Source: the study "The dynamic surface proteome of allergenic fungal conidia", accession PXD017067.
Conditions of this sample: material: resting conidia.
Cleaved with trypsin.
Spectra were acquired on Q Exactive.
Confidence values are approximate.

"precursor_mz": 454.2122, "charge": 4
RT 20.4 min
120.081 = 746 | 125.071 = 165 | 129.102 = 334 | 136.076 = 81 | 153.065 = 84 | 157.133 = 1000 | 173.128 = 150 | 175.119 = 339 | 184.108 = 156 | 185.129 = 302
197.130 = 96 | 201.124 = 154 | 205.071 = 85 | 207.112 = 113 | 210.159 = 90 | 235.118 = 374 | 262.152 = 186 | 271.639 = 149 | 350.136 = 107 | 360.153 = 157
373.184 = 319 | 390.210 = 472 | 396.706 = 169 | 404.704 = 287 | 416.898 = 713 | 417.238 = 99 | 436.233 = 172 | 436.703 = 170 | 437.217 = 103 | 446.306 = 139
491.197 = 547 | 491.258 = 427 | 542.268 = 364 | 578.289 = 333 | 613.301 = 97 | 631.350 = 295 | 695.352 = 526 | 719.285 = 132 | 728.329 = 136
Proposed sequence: ALPHHMESFDASTQSR (90%)
Modifications: none; Chemical formula: C76H116N24O26S; Calculated mass: 1812.8213 Da; Share of listed intensity explained: 41%; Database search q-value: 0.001; Protein match: Glucan endo-1,3-beta-D-glucosidase 1 (AFUA_1G04260, Q4WJZ7); Peptide ends: one end was not made by the enzyme; Order taken from the database: A1-L2, P3-A11
Peak annotations:
- 120.081: imm F
- 157.133: a2
- 175.119: y1
- 185.129: b2
- 262.152: y2
- 350.136: int(SFD)
- 373.184: y3-NH3
- 390.210: y3
- 491.258: y4
- 578.289: y5